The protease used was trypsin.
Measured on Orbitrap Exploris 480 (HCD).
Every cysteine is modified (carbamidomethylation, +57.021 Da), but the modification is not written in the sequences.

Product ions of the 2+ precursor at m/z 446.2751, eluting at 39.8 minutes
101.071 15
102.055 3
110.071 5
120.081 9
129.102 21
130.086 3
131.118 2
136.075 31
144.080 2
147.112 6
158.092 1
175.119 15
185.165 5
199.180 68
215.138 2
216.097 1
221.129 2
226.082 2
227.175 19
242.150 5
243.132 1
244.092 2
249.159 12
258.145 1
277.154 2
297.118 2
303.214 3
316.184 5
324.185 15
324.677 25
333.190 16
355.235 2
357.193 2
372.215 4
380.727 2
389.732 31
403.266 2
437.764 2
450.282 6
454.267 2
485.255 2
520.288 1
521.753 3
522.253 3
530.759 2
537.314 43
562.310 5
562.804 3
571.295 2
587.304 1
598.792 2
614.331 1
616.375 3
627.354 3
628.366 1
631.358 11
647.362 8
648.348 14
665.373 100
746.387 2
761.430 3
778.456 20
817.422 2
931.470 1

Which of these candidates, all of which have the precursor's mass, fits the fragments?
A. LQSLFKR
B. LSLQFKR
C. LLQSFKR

The answer is C, LLQSFKR. The matched b and y ions number 6 for A, 5 for B and 10 for C.

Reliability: firm
What each peak is: 665.373 -> y5, 199.180 -> a2, 537.314 -> y4, 389.732 -> y6(2+), 324.677 -> y5-17(2+), 778.456 -> y6, 227.175 -> b2, 333.190 -> y5(2+), 175.119 -> y1, 101.071 -> Imm-Q, 324.185 -> y5-18(2+), 648.348 -> y5-17, 120.081 -> Imm-F, 647.362 -> y5-18, 450.282 -> y3, 242.150 -> internal LQ, 303.214 -> y2, 761.430 -> y6-17, 437.764 -> precursor-17(2+), 355.235 -> b3, 380.727 -> y6-18(2+), 520.288 -> y4-17, 158.092 -> y1-17, 216.097 -> internal QS